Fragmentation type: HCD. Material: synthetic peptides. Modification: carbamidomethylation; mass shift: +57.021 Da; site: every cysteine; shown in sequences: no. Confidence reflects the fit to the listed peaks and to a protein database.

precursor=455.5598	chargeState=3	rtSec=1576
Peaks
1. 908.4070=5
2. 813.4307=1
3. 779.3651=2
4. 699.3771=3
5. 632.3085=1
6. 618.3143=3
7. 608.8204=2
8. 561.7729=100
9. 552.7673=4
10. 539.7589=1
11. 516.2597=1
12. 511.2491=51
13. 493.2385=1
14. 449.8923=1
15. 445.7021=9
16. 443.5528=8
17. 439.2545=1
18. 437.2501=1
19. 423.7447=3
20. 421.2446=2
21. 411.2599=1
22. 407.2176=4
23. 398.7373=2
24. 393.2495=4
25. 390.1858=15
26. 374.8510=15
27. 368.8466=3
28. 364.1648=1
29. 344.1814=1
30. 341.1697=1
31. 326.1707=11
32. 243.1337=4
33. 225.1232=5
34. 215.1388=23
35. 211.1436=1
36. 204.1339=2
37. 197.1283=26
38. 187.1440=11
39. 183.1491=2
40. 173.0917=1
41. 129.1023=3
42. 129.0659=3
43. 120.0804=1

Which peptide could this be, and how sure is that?
EITLECRVCGK
P(correct): 99%

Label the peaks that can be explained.
* 204.1339 = y2
* 364.1648 = y3
* 779.3651 = y6
* 390.1858 = y6^2+
* 908.4070 = y7
* 511.2491 = y8^2+
* 341.1697 = y8^3+
* 561.7729 = y9^2+
* 374.8510 = y9^3+
* 618.3143 = y10^2+
* 243.1337 = b2
* 344.1814 = b3
* 129.1023 = y1-18
* 445.7021 = y7-18^2+
* 552.7673 = y9-18^2+
* 225.1232 = b2-18
* 326.1707 = b3-18
* 439.2545 = b4-18
* 215.1388 = a2